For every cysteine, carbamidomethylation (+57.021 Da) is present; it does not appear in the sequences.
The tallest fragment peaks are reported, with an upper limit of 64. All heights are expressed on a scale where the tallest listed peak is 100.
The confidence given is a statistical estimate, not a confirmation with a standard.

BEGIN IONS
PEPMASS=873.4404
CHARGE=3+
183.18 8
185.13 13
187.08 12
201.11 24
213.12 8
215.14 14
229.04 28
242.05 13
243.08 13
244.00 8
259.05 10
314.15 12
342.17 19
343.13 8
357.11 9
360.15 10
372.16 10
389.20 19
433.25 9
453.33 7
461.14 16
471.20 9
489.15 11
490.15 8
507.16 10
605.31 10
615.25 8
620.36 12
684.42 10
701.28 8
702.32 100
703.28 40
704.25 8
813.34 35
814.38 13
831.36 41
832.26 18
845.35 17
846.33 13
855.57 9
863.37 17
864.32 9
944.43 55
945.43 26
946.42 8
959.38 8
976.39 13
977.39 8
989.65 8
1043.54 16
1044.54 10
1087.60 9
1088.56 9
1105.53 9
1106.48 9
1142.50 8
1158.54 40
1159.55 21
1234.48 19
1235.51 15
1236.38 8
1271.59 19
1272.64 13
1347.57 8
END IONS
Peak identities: 242.05 -> y2 +SK(+8); 389.20 -> y3 +F; 605.31 -> y5 +SE; 702.32 -> y6 +P; 831.36 -> y7 +E; 944.43 -> y8 +I; 1043.54 -> y9 +V; 1158.54 -> y10 +D; 1271.59 -> y11 +L; 229.04 -> b2 +EV; 360.15 -> b3 +M; 507.16 -> b4 +F; 620.36 -> b5 +L; 863.37 -> b7 +NE; 976.39 -> b8 +L; 1105.53 -> b9 +E; 1234.48 -> b10 +E; 1347.57 -> b11 +I; 372.16 -> y3-NH3; 342.17 -> b3-H2O; 489.15 -> b4-H2O; 845.35 -> b7-H2O; 959.38 -> b8-NH3; 201.11 -> a2; 703.28 -> y6 iso1; 832.26 -> y7 iso1; 864.32 -> b7 iso1; 945.43 -> y8 iso1; 977.39 -> b8 iso1; 1044.54 -> y9 iso1; 1159.55 -> y10 iso1; 1235.51 -> b10 iso1; 1272.64 -> y11 iso1
Candidate: EVMFLNELEEILDVIEPSEFSK(+8)
Probability correct: 99%
Formula: C112[13C]6H184N22[15N]2O40S
Calculated monoisotopic mass: 2617.2964 Da
Bonds covered: 17 of 21
Protein: Serine/threonine-protein phosphatase 2A 56 kDa regulatory subunit delta isoform (PPP2R5D, Q14738)
Species: Homo sapiens
Measured neutral mass: 2617.299 Da

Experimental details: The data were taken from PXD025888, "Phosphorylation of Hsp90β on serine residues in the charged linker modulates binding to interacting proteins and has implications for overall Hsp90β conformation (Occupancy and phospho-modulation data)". Sample: Homo sapiens. Source instrument: Orbitrap Fusion. Expect fragment mass errors of up to 0.5 m/z.